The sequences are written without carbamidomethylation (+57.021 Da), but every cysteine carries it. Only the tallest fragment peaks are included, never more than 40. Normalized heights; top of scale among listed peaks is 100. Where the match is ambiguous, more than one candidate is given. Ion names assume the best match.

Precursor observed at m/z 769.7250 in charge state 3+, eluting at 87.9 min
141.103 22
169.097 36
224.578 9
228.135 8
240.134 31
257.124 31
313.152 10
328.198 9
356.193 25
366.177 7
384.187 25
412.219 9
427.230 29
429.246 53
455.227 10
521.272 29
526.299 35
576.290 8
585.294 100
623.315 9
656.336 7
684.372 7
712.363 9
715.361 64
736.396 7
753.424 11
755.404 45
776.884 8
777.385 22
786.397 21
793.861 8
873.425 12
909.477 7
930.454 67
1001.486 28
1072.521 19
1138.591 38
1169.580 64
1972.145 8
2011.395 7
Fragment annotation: 715.36 = y7 | 786.40 = y8 +A | 873.43 = y9 +S | 930.45 = y10 +G | 1001.49 = y11 +A | 1072.52 = y12 +A | 1169.58 = y13 +P | 585.29 = y13(2+) | 656.34 = y15(2+) +AA | 776.88 = y18(2+) +PGS | 257.12 = b4 | 356.19 = b5 +V | 427.23 = b6 +A | 526.30 = b7 +V | 684.37 = b9 +SA | 755.40 = b10 +A | 909.48 = b12 +PG | 1138.59 = b15 +SAA | 576.29 = y13-H2O(2+) | 328.20 = a5 | 141.10 = int. AP-CO | 169.10 = int. AP | 228.14 = int. GAV | 240.13 = int. AAP | 313.15 = int. APGS | 384.19 = int. PGSAA | 455.23 = int. PAAGSA
Shortlist:
- AGGAVAVSAAPGSAAPAAGSAPAAAEEK: 0.99
PTMs: none
Chemical formula: C97H159N29O36
Calculated mass: 2306.1503 Da
Error: +1.3 ppm
Explained intensity: 80%
From protein: Large ribosomal subunit protein P2 (RPLP2, P05387)
Measured neutral mass: 2306.153 Da
Residues the ladder does not order: A1-A4, S8-A9, P11-G12, P22-K28

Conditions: The material is from Homo sapiens. Conditions of this sample: material: cells; strain: 143B.TK- and its rho0 derivative (mixed); method: SILAC labelling, Q Exactive; silac mix: rho0 cells versus parental 143B.TK- cells. Fragmentation was done with HCD.